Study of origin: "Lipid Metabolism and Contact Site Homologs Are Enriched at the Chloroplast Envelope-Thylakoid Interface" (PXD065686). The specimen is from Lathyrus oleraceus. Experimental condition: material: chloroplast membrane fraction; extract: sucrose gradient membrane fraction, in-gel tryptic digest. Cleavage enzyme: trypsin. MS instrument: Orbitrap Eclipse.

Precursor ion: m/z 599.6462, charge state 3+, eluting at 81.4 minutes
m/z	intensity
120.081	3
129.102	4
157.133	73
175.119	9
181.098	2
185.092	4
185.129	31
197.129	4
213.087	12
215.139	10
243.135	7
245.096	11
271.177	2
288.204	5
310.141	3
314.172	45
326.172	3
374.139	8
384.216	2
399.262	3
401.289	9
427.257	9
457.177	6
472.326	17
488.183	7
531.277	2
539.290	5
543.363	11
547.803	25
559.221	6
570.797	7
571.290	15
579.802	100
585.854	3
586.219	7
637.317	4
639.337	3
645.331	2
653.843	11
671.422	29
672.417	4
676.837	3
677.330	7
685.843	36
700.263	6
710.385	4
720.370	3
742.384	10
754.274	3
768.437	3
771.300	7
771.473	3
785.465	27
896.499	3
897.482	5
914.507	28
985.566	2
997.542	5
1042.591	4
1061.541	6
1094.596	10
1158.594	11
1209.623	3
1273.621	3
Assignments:
ion	m/z
y11^2	579.80
a2	157.13
b3	314.17
y13^2	685.84
b2	185.13
y7	671.42
y9	914.51
y8	785.47
y11-CH4SO^2	547.80
y4	472.33
y11-NH3^2	571.29
internal-PD	213.09
y5	543.36
internal-PM[+15.9949]	245.10
y11	1158.59
y13-CH4SO^2	653.84
internal-IE-CO	215.14
y11-CH4SO	1094.60
y14^2	742.38
y1	175.12
b4	427.26
y3	401.29
internal-PM[+15.9949]E	374.14
y11-H2O^2	570.80
internal-PM[+15.9949]EN	488.18
internal-PDPM[+15.9949]E	586.22
internal-IE	243.14
y13-NH3^2	677.33
internal-PDPM[+15.9949]EN	700.26
internal-PDPM[+15.9949]	457.18
internal-PM[+15.9949]ENA	559.22
y10	1061.54
y10-CH4SO	997.54
y9-NH3	897.48
y2	288.20
y14-CH4SO^2	710.39
y12^2	637.32
internal-PD-CO	185.09
b6	639.34
internal-LPD	326.17
y9-H2O	896.50
a4	399.26
y12	1273.62
y8-NH3	768.44
y13-H2O^2	676.84
internal-PDP	310.14
y12-CH4SO	1209.62
y2-NH3	271.18
y10^2	531.28
Assignment: AIELPDPM[+15.9949]ENAGAALIR
Confidence: 0.99
PTMs: oxidation on M8 | Formula: C77H129N21O26S | Theoretical neutral mass: 1795.9138 Da | Intensity explained: 93% | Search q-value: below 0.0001 | Neutral mass: 1795.917 Da